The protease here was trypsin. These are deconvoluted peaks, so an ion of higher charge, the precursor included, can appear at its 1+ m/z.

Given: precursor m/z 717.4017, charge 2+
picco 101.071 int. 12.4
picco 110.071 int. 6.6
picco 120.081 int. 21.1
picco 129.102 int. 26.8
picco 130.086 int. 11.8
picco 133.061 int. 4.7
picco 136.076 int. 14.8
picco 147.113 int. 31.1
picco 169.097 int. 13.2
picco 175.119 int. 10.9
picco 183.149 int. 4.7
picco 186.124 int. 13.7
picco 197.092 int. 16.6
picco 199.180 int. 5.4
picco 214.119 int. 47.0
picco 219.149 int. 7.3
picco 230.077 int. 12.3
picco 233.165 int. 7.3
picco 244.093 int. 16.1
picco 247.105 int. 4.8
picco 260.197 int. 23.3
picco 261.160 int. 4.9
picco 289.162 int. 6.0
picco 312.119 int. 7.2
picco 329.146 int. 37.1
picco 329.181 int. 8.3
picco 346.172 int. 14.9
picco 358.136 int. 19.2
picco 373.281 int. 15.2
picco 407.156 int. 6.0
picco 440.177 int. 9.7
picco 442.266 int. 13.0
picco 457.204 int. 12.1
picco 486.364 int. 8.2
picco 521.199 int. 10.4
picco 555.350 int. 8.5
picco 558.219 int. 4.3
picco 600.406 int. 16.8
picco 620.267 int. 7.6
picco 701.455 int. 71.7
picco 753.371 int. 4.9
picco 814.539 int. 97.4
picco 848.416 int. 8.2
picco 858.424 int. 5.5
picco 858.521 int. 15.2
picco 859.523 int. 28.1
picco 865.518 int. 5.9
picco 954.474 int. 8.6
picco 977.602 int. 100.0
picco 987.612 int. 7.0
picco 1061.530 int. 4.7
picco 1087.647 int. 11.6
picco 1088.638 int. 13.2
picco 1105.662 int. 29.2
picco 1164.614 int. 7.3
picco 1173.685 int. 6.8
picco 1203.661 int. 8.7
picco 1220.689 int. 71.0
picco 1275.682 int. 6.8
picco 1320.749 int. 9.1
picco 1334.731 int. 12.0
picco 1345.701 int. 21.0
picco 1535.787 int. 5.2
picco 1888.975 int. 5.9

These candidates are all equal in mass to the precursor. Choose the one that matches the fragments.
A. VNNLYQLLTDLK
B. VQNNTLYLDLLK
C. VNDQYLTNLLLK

The peptide is VNDQYLTNLLLK (C). b and y ions matched to peaks: 5 for A, 5 for B and 16 for C.

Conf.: 99%
Explained peaks: Imm-Q (101.071); y1-H2O (129.102); y1-NH3 (130.086); Imm-Y (136.076); y1 (147.113); a2 (186.124); b2-NH3 (197.092); b2 (214.119); ND internal (230.077); DQ internal (244.093); y2 (260.197); b3-NH3 (312.119); b3 (329.146); LTN internal (329.181); NDQ internal (358.136); y3 (373.281); DQY internal (407.156); b4-NH3 (440.177); LTNL internal (442.266); b4 (457.204); y4 (486.364); NDQY internal (521.199); y5 (600.406); b5 (620.267); y6 (701.455); y7 (814.539); y8 (977.602); b9 (1061.530); y9-H2O (1087.647); y9-NH3 (1088.638); y9 (1105.662); y10-NH3 (1203.661); y10 (1220.689); y11 (1334.731)